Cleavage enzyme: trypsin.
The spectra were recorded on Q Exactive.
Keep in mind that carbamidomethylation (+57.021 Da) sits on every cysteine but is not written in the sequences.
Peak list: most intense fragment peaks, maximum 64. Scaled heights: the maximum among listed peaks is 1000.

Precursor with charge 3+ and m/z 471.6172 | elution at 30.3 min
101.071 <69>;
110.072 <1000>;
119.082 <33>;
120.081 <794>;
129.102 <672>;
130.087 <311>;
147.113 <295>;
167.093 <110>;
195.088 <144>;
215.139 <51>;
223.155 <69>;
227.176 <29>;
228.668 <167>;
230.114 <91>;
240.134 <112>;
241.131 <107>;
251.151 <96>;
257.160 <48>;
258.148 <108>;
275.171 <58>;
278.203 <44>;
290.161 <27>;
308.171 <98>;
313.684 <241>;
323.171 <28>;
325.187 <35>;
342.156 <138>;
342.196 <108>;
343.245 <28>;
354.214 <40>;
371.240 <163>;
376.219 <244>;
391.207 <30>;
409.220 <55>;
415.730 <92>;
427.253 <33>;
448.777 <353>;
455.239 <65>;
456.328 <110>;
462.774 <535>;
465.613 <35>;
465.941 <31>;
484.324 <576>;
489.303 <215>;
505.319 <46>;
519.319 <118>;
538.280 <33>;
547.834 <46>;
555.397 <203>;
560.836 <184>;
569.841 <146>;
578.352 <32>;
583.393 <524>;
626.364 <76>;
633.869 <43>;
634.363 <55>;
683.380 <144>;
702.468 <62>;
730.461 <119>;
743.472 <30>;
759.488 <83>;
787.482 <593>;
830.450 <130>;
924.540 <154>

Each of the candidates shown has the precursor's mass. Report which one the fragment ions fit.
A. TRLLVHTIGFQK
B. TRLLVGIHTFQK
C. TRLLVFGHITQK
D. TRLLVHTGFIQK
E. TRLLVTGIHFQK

Answer C: TRLLVFGHITQK.

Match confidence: 0.99
Peaks accounted for: 147.113 -> y1 | 275.171 -> y2 | 376.219 -> y3 | 489.303 -> y4 | 626.364 -> y5 | 313.684 -> y5^2+ | 683.380 -> y6 | 342.196 -> y6^2+ | 830.450 -> y7 | 415.730 -> y7^2+ | 578.352 -> y10^2+ | 371.240 -> b3 | 484.324 -> b4 | 583.393 -> b5 | 730.461 -> b6 | 787.482 -> b7 | 924.540 -> b8 | 462.774 -> b8^2+ | 519.319 -> b9^2+ | 569.841 -> b10^2+ | 633.869 -> b11^2+ | 129.102 -> y1-18 | 130.087 -> y1-17 | 257.160 -> y2-18 | 258.148 -> y2-17 | 241.131 -> b2-17 | 354.214 -> b3-17 | 560.836 -> b10-18^2+ | 343.245 -> a3 | 456.328 -> a4 | 555.397 -> a5 | 702.468 -> a6 | 759.488 -> a7 | 465.613 -> p-18^3+ | 465.941 -> p-17^3+ | 167.093 -> GH-28 internal | 195.088 -> GH internal | 215.139 -> IT internal | 223.155 -> HI-28 internal | 227.176 -> LL internal | 230.114 -> TQ internal | 251.151 -> HI internal | 308.171 -> GHI internal | 342.156 -> FGH internal | 409.220 -> GHIT internal | 455.239 -> FGHI internal | 101.071 -> Imm-Q | 110.072 -> Imm-H | 120.081 -> Imm-F